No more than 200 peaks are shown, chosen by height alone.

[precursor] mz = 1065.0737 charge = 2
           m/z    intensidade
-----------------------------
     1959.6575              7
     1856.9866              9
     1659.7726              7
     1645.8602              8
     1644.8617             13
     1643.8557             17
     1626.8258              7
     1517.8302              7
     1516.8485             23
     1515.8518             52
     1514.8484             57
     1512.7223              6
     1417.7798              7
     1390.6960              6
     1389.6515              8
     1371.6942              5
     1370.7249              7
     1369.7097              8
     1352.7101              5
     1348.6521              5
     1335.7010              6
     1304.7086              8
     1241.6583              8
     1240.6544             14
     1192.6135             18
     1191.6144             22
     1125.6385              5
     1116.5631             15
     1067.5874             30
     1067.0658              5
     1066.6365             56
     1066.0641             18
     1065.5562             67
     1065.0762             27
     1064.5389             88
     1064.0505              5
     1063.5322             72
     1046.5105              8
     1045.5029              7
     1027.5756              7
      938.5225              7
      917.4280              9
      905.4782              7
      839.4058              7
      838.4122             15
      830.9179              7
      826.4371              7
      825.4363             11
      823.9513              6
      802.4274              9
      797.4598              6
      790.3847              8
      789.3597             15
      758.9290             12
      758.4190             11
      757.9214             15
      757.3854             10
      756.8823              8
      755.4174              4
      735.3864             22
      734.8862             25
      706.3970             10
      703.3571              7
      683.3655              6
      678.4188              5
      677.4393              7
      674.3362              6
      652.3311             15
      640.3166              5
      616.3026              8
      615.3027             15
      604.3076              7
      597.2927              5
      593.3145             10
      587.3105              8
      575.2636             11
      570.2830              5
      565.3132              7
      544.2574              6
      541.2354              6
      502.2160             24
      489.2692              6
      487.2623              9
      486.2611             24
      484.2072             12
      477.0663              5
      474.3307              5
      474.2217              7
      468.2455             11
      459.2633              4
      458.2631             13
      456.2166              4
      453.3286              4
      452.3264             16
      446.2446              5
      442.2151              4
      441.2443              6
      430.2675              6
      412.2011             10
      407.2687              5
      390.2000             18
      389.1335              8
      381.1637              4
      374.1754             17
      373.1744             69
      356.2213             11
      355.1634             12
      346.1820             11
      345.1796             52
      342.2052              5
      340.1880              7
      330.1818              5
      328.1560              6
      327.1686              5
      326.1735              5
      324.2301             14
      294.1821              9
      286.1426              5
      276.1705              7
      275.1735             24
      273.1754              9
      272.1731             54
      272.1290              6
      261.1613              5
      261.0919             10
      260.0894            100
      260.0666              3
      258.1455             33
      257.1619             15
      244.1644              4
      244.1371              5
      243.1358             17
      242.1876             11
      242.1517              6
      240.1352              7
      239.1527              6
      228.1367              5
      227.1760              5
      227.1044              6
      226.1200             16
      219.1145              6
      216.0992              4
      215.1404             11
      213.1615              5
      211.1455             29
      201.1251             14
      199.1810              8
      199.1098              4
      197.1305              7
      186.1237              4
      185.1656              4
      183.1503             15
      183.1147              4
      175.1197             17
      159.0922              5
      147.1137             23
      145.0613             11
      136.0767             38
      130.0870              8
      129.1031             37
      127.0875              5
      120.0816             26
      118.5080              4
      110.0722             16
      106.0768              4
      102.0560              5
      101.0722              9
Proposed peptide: SGDIIEPLLKPQWYVDQK [99%]
Explained intensity: 51%
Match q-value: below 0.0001
Protein's organism: Candida albicans
Ion assignments: 101.0722 [immonium Q] | 102.0560 [immonium E] | 129.1031 [y1-H2O] | 130.0870 [y1-NH3] | 136.0767 [immonium Y] | 145.0613 [b2] | 147.1137 [y1] | 159.0922 [immonium W] | 183.1503 [PL-CO internal] | 199.1098 [EP-CO internal] | 199.1810 [II-CO internal] | 211.1455 [PL internal] | 215.1404 [IE-CO internal] | 226.1200 [PQ internal] | 227.1044 [EP internal] | 227.1760 [II internal] | 242.1876 [LK internal] | 243.1358 [IE internal] | 244.1371 [IE internal iso1] | 257.1619 [y2-H2O] | 258.1455 [y2-NH3] | 260.0894 [b3] | 261.0919 [b3 iso1] | 275.1735 [y2] | 286.1426 [GDI internal] | 324.2301 [PLL internal] | 340.1880 [IEP internal] | 342.2052 [DII internal] | 345.1796 [a4] | 346.1820 [a4 iso1] | 355.1634 [b4-H2O] | 356.2213 [IIE internal] | 373.1744 [b4] | 374.1754 [b4 iso1] | 390.2000 [y3] | 412.2011 [PQW internal] | 452.3264 [PLLK internal] | 453.3286 [PLLK internal iso1] | 458.2631 [a5] | 459.2633 [a5 iso1] | 468.2455 [b5-H2O] | 486.2611 [b5] | 487.2623 [b5 iso1] | 489.2692 [y4] | 575.2636 [PQWY internal] | 587.3105 [y9-H2O²⁺] | 597.2927 [b6-H2O] | 615.3027 [b6] | 616.3026 [b6 iso1] | 652.3311 [y5] | 674.3362 [PQWYV internal] | 677.4393 [PLLKPQ internal] | 757.9214 [y12²⁺] | 758.4190 [y12²⁺ iso1] | 789.3597 [PQWYVD internal] | 825.4363 [b8] | 826.4371 [b8 iso1] | 838.4122 [y6] | 938.5225 [b9] | 1045.5029 [y8-H2O] | 1046.5105 [y8-NH3] | 1065.0762 [parent²⁺] | 1191.6144 [y9] | 1192.6135 [y9 iso1] | 1304.7086 [y10] | 1417.7798 [y11] | 1514.8484 [y12] | 1515.8518 [y12 iso1] | 1516.8485 [y12 iso2]

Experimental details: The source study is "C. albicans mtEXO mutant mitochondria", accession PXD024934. Sample source (organism): Candida albicans. Cleaved with trypsin. Spectra were recorded on LTQ Orbitrap Elite using HCD fragmentation.